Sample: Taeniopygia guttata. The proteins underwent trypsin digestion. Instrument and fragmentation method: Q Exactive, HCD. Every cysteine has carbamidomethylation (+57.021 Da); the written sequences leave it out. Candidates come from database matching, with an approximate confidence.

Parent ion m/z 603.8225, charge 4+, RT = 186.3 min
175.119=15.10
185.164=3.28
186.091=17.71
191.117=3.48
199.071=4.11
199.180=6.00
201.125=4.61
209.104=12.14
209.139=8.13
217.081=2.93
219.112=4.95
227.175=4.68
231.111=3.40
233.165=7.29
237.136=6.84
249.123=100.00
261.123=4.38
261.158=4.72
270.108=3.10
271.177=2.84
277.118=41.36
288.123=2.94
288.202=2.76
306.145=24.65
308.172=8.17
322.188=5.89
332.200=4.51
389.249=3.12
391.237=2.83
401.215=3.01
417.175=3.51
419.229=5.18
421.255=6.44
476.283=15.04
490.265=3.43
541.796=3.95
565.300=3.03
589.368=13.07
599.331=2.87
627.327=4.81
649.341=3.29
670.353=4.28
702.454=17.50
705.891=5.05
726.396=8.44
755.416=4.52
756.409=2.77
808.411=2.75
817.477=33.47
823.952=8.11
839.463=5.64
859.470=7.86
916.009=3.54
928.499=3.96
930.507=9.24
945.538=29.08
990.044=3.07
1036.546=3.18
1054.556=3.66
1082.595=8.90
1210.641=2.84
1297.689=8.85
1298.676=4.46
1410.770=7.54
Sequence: FESAFLAHVLSQHQDLLSTIR [high, 99%]
Formula: C109H170N30O32
Theoretical neutral mass: 2411.2597 Da
Precursor error: +0.5 ppm
Explained intensity: 81%
Backbone bonds with an ion: 17 of 20
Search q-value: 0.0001
Species: Taeniopygia guttata
Measured neutral mass: 2411.261 Da
Order taken from the database: F1-E2, S3-F5
Ions assigned:
| m/z | ion |
|---|---|
| 175.119 | y1 |
| 191.117 | int(AF-CO) |
| 199.071 | int(ES-H2O) |
| 199.180 | int(LL-CO) |
| 201.125 | int(LS) |
| 209.104 | int(AH) |
| 209.139 | int(HV-CO) |
| 217.081 | int(ES) |
| 219.112 | int(AF) |
| 227.175 | int(LL) |
| 233.165 | int(FL-CO) |
| 237.136 | int(HV) |
| 249.123 | a2 |
| 261.158 | int(FL) |
| 271.177 | y2-NH3 |
| 277.118 | b2 |
| 288.202 | y2 |
| 306.145 | int(SAF) |
| 308.172 | int(AHV) |
| 322.188 | int(LAH) |
| 389.249 | y3 |
| 417.175 | b4-H2O |
| 419.229 | int(SAFL) |
| 421.255 | int(LAHV) |
| 476.283 | y4 |
| 541.796 | y9++ |
| 589.368 | y5 |
| 649.341 | y11++ |
| 702.454 | y6 |
| 705.891 | y12++ |
| 755.416 | y13++ |
| 817.477 | y7 |
| 823.952 | y14++ |
| 859.470 | y15++ |
| 916.009 | y16++ |
| 928.499 | y8-NH3 |
| 945.538 | y8 |
| 1082.595 | y9 |
| 1210.641 | y10 |
| 1297.689 | y11 |
| 1410.770 | y12 |